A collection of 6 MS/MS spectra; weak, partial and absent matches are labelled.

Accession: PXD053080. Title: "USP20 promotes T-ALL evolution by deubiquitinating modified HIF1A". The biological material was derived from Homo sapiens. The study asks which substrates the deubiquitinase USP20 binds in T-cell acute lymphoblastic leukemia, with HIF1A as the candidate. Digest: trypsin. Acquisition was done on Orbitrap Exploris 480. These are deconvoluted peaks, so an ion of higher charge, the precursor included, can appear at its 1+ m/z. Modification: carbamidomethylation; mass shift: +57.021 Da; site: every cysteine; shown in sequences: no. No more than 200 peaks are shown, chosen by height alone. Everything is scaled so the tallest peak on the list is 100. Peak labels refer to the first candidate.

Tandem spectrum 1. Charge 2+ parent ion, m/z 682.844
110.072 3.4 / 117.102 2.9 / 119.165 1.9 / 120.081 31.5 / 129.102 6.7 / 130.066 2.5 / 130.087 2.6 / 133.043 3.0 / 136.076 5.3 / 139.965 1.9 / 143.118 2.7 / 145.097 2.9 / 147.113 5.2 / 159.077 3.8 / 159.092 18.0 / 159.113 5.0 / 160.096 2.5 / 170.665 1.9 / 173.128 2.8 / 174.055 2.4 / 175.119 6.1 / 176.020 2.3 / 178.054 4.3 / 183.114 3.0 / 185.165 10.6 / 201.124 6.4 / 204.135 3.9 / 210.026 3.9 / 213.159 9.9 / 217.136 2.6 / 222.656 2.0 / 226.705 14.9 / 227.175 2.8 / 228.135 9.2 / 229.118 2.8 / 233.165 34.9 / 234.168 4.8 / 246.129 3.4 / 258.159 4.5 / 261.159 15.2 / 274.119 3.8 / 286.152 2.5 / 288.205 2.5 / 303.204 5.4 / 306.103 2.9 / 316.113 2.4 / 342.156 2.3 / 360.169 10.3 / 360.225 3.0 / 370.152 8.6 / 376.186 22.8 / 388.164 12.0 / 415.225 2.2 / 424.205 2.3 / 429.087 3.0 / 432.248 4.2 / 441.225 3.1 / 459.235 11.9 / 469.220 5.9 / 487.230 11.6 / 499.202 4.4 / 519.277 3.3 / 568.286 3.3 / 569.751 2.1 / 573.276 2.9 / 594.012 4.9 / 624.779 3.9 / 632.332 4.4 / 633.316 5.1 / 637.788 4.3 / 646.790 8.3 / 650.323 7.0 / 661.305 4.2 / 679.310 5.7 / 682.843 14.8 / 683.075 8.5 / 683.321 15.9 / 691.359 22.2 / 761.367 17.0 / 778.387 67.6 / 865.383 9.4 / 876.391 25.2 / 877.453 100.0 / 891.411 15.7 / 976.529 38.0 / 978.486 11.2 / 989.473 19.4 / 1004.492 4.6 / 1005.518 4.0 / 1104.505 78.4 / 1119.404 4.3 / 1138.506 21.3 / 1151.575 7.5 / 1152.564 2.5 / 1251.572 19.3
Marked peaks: y1 +R (175.119); y2 +L (288.205); y6 (691.359); y7 +S (778.387); y8 +V (877.453); y9 +V (976.529); b4 (388.164); b5 +V (487.230); y7-NH3 (761.367); b4-H2O (370.152); b5-H2O (469.220); b6-H2O (568.286); a4 (360.169); a5 (459.235); imm C(cam) (133.043); imm W (159.092); imm W M+1 (160.096)
Peptide candidates:
* GGSWVVSGCSVLR at M+1 | 0.99
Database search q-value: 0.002
Species: Homo sapiens
Order not shown by the fragments: G1-W4, G8-V11

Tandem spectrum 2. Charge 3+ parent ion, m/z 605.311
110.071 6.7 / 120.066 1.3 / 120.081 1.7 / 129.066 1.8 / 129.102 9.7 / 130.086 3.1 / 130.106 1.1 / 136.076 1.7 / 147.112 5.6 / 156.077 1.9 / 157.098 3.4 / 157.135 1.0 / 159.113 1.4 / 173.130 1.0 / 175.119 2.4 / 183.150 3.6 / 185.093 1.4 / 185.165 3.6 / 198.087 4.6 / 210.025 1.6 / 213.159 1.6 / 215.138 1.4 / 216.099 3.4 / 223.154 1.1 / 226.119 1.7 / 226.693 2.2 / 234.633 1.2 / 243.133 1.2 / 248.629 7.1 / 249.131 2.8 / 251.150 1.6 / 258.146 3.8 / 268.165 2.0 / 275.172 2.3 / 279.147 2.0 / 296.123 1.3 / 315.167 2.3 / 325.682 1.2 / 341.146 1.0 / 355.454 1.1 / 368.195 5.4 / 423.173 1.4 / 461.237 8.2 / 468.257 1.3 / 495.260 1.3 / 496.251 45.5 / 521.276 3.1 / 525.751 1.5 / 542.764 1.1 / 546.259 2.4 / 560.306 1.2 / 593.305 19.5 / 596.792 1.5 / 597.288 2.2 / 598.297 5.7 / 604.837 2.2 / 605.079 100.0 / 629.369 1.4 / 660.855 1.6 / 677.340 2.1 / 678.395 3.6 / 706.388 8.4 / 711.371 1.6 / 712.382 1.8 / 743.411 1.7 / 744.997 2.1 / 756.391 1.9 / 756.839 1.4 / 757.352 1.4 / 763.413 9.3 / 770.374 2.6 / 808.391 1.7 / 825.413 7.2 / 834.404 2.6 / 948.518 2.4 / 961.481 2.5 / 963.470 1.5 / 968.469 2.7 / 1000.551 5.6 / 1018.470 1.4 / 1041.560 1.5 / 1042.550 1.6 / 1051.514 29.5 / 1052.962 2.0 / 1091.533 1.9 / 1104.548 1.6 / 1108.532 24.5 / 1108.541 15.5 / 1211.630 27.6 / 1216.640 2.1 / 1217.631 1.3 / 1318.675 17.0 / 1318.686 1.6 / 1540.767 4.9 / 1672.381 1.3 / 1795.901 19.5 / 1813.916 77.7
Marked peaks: none
Peptide candidates: unassigned

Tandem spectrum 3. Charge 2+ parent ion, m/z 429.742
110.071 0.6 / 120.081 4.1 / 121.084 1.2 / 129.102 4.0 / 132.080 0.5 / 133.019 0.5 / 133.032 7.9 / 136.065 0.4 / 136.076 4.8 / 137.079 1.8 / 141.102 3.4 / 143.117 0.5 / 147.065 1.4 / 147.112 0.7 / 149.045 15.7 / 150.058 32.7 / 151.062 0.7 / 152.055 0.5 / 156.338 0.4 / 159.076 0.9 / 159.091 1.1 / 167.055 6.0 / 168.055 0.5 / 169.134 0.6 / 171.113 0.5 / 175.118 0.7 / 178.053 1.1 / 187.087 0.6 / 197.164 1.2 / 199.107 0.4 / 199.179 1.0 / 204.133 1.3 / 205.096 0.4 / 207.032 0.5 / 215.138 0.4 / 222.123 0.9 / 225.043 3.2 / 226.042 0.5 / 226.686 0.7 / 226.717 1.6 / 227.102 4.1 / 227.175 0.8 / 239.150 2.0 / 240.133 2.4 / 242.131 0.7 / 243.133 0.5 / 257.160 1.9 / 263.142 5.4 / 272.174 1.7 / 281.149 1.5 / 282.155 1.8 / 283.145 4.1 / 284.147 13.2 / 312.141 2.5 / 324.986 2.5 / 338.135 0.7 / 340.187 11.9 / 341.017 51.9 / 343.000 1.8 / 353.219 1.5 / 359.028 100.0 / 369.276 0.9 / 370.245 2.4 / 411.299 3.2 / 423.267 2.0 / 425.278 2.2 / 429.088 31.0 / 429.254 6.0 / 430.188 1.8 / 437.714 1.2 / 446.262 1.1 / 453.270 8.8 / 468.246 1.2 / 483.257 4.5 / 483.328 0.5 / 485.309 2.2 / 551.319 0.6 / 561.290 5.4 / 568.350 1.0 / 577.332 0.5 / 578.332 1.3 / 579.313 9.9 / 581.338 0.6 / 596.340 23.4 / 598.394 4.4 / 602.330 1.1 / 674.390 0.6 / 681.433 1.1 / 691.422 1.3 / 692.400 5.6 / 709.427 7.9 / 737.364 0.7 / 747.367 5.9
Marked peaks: y1 +M (150.058); y2 +L (263.142); y5 +PEL (602.330); b2 +KQ (257.160); b4 +PE (483.257); b4++ (242.131); b5 +L (596.340); b6 +L (709.427); b2-H2O (239.150); b2-NH3 (240.133); b5-H2O (578.332); b5-NH3 (579.313); b6-H2O (691.422); b6-NH3 (692.400); a6 (681.433); int. PEL (340.187); int. PELL (453.270); int. QPEL (468.246); y1 M+1 (151.062)
Peptide candidates:
* KQPELLM | 0.95
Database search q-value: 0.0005
Species: Homo sapiens
Order not shown by the fragments: K1-Q2, P3-E4

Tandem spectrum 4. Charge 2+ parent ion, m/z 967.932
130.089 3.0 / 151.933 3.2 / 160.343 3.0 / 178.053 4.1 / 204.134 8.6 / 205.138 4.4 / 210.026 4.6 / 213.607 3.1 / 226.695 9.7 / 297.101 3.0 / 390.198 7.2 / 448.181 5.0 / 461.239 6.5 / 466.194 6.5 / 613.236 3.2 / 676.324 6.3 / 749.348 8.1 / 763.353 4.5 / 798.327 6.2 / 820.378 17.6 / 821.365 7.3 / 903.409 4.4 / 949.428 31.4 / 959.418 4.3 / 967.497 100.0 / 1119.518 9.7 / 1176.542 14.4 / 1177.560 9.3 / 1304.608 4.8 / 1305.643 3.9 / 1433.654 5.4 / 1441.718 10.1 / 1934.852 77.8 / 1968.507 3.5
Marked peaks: y2 +GK (204.134); y4 +GE (390.198); y5 +A (461.239); y8 +GSA (676.324); y9 +S (763.353); y10 +G (820.378); y11 +E (949.428); y13 +GL (1119.518); y14 +G (1176.542); y15 +Q (1304.608); y16 +E (1433.654); y20++ (903.409); y1-NH3 (130.089); b6-H2O (613.236); b8-H2O (798.327); prec-NH3++ (959.418); prec (1934.852)
Peptide candidates:
* EPTSSEQGGLEGSGSAAGEGK | 0.99
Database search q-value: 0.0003
Species: Homo sapiens
Order not shown by the fragments: P2-S5, G9-L10, G14-A16, G18-E19, G20-K21

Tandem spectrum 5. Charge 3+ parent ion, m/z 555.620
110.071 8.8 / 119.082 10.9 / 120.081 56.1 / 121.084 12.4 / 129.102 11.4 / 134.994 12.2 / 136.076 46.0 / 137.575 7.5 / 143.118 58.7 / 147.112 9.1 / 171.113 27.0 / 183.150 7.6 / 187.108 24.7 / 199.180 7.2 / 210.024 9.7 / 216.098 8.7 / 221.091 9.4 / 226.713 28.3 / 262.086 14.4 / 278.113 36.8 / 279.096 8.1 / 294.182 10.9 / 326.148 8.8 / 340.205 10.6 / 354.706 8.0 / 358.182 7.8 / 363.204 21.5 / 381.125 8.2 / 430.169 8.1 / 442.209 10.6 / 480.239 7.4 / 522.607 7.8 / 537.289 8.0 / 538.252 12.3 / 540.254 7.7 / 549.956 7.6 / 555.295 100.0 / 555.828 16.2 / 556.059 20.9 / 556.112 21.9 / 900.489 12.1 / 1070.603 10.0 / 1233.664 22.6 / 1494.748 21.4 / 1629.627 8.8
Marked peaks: y1 +K (147.112); y2 +F (294.182); y4 +GE (480.239); y8 (900.489); y10 +GI (1070.603); y11 +Y (1233.664); y13 +TC (1494.748); b2 +AV (171.113); y1-H2O (129.102); a2 (143.118); prec-NH3+++ (549.956); int. YG (221.091); int. TC (262.086); int. CYG (381.125); imm H (110.071); imm F (120.081); imm Y (136.076); imm F M+1 (121.084)
Peptide candidates:
* AVTCYGIVHIAGEFK | 0.99
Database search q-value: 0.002
Species: Homo sapiens
Order not shown by the fragments: A1-V2, T3-C4, G6-I7, V8-A11, G12-E13

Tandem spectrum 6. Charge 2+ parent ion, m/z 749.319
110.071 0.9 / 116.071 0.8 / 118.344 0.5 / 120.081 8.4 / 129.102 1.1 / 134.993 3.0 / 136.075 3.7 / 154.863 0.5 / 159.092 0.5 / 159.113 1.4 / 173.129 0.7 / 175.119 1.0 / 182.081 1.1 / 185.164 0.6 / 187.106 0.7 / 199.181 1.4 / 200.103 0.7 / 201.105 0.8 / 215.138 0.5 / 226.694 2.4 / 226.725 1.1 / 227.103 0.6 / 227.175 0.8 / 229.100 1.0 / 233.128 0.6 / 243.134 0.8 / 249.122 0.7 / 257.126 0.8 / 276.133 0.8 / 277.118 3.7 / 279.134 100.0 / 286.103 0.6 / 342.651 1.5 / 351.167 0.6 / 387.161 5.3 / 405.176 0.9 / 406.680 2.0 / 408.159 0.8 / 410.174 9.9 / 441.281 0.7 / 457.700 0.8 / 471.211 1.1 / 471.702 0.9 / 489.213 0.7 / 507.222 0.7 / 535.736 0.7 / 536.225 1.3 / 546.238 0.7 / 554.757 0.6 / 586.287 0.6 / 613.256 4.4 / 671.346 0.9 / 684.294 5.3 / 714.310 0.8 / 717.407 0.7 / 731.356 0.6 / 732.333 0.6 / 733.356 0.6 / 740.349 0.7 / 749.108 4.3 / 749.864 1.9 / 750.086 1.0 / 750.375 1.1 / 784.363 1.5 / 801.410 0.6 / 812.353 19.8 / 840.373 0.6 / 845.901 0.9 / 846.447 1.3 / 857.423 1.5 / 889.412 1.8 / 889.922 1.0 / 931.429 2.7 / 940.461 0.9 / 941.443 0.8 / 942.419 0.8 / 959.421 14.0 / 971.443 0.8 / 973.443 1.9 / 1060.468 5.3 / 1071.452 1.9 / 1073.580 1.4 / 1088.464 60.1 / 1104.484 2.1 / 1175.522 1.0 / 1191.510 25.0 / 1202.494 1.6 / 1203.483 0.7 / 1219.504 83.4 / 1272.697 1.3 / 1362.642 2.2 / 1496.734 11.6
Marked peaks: y1 +Y (182.081); y2 +P (279.134); y3 +M (410.174); b3 +DRD (387.161); b5 +PE (613.256); b6 +A (684.294); b6++ (342.651); b7 +Q (812.353); b7++ (406.680); b8 +F (959.421); b9 +E (1088.464); b10 +M (1219.504); b8-H2O++ (471.211); b8-NH3++ (471.702); b9-NH3++ (536.225); a7 (784.363); a8 (931.429); a9 (1060.468); a10 (1191.510); int. AQ (200.103); int. MP-CO (201.105); int. PE (227.103); int. MP (229.100); int. FE-CO (249.122); int. QF (276.133); int. FE (277.118); int. QFE (405.176); int. FEM (408.159); imm F (120.081); imm Y (136.075)
Peptide candidates:
* DRDPEAQFEMPY | 0.99
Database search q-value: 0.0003
Species: Homo sapiens
Order not shown by the fragments: D1-D3, P4-E5